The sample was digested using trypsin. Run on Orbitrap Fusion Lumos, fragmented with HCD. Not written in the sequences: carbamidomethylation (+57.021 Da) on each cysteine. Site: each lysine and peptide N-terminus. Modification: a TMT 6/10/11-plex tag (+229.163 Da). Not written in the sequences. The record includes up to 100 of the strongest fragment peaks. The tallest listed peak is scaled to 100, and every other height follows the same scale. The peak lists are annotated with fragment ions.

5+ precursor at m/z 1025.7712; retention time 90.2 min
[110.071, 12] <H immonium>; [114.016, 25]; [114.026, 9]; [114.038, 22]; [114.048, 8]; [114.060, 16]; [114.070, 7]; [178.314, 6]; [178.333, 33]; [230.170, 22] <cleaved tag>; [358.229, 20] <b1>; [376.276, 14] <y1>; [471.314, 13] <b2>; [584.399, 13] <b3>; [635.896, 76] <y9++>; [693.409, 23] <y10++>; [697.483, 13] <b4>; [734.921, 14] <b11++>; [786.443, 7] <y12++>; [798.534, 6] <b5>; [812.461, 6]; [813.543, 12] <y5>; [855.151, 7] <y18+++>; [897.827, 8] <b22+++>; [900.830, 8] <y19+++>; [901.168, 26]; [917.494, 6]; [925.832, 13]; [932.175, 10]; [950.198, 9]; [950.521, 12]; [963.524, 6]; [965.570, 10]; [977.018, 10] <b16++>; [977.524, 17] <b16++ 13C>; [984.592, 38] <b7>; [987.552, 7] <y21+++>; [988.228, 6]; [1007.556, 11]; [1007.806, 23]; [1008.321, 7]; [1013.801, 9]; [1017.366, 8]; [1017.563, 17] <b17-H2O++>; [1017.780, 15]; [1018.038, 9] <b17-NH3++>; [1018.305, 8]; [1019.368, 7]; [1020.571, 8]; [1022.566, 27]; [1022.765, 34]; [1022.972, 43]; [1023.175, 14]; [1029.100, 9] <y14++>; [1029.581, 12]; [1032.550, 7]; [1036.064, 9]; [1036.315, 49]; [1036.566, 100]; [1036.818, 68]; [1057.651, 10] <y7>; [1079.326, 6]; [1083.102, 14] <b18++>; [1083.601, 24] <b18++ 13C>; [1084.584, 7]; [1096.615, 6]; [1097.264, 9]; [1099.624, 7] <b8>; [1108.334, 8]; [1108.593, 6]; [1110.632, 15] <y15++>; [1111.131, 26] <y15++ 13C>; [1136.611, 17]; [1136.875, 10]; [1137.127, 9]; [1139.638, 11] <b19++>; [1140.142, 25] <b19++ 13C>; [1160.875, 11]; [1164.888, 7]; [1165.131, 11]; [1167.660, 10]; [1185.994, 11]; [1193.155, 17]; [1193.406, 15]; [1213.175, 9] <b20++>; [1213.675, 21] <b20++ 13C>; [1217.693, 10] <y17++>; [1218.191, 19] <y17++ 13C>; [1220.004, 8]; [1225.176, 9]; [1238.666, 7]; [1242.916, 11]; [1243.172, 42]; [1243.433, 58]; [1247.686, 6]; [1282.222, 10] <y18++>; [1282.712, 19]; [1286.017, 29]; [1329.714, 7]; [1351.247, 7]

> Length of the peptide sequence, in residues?
The peptide is 39 residues long.

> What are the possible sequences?
QLLLTADDRVNPCIGGVILFHETLYQKADDGRPFPQVIK
Reliability: 99%

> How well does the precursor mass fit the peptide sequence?
Error in ppm: -0.1 (calculated m/z 1025.7713).